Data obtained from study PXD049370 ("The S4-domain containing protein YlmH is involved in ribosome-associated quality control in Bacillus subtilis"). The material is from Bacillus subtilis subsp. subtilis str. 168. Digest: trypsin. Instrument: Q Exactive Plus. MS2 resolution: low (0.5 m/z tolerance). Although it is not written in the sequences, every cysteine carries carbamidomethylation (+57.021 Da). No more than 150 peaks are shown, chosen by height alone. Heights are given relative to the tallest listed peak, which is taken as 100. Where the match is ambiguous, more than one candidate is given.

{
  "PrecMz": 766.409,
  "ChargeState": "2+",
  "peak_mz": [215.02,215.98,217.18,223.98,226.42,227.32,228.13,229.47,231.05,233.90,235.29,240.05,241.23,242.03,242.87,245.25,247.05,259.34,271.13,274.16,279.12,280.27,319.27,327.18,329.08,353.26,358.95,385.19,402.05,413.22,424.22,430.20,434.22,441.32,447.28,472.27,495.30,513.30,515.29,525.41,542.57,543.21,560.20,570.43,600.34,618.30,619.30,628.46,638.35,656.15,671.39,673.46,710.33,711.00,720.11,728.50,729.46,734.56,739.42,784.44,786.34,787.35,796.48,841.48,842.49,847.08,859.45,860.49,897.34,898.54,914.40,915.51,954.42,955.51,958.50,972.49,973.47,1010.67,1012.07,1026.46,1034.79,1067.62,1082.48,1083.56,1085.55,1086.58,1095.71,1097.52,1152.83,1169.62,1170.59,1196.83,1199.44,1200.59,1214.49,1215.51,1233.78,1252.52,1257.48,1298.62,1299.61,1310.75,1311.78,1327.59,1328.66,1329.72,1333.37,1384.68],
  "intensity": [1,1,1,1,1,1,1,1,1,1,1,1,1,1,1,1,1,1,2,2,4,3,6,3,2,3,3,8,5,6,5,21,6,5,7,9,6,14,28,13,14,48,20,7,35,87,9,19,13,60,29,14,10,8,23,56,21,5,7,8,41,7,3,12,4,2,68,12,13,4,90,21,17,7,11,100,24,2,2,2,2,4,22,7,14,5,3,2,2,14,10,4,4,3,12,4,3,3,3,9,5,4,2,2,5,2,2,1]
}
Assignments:
m/z 430.20: b5-NH3+ or y9++
m/z 447.28: b5+
m/z 543.21: y11++ or b6-NH3+
m/z 560.20: b6+
m/z 600.34: y12++
m/z 618.30: y7+
m/z 619.30: y7+ 13C
m/z 656.15: b7-NH3+
m/z 673.46: b7+
m/z 786.34: b8+
m/z 787.35: b8+ 13C
m/z 841.48: y9-H2O+
m/z 859.45: y9+
m/z 860.49: y9+ 13C
m/z 897.34: b9-NH3+
m/z 898.54: b9-NH3+ 13C
m/z 914.40: b9+
m/z 915.51: b9+ 13C
m/z 954.42: y10-H2O+
m/z 972.49: y10+
m/z 973.47: y10+ 13C
m/z 1067.62: y11-H2O+
m/z 1082.48: b11+
m/z 1083.56: b11+ 13C
m/z 1085.55: y11+
m/z 1086.58: y11+ 13C
m/z 1169.62: b12+
m/z 1170.59: b12+ 13C
m/z 1298.62: b13+
m/z 1299.61: b13+ 13C
m/z 1310.75: y14-NH3+
m/z 1311.78: y14-NH3+ 13C
Potential peptides:
  FGAGNILLKPASEGTG - 0.99
Chemical formula: C68H110N18O22
Calculated monoisotopic mass: 1530.8042 Da
Share of listed intensity explained: 64%
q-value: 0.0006
Taxon: Bacillus subtilis